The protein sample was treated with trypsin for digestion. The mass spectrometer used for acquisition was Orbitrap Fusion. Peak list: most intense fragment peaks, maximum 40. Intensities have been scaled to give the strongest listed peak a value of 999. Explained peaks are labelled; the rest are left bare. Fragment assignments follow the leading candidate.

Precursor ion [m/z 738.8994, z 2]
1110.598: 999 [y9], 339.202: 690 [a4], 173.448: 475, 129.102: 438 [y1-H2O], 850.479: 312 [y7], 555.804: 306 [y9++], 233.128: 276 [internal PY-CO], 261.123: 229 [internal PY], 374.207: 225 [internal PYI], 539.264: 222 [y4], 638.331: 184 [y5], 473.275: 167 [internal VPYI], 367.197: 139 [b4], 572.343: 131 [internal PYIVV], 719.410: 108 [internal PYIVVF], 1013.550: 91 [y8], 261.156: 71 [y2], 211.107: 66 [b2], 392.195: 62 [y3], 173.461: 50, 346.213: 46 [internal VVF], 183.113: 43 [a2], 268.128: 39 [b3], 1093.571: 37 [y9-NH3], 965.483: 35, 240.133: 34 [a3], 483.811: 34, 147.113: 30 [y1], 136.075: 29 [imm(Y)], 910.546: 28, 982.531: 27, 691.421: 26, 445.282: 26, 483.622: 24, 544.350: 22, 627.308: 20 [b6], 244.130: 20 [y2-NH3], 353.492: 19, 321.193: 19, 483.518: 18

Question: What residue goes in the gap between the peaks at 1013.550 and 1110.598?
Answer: Measured gap 97.048 versus residue mass 97.053: a match to proline (P).

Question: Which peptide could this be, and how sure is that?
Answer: [-17.0265]-QVGVPYIVVFMNK
Chance of being right: 99%